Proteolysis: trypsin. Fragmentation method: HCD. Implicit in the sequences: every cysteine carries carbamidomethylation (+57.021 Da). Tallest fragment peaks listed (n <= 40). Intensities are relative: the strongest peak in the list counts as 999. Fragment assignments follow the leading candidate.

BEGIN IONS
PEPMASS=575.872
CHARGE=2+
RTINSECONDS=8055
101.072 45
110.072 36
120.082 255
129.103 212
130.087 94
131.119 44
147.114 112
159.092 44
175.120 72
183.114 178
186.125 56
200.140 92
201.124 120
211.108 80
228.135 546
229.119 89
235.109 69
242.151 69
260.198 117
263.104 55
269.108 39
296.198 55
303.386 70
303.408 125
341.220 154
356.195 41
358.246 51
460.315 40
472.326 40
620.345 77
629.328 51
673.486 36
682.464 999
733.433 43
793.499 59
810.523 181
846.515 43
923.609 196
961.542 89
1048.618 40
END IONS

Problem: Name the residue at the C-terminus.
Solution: R, that is, arginine.

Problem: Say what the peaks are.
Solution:
101.072: Q immonium
175.120: y1
200.140: a2
211.108: b2-NH3
228.135: b2
242.151: internal-LQ
341.220: b3
356.195: internal-NLQ
472.326: y4
682.464: y6
733.433: b7-NH3
793.499: y7-NH3
810.523: y7
846.515: b8-NH3
923.609: y8

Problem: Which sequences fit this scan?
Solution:
1. LNLQPLALLR 99%

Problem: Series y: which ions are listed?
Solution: y1, y4, y6, y7 and y8.

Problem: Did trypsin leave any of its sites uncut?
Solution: None present.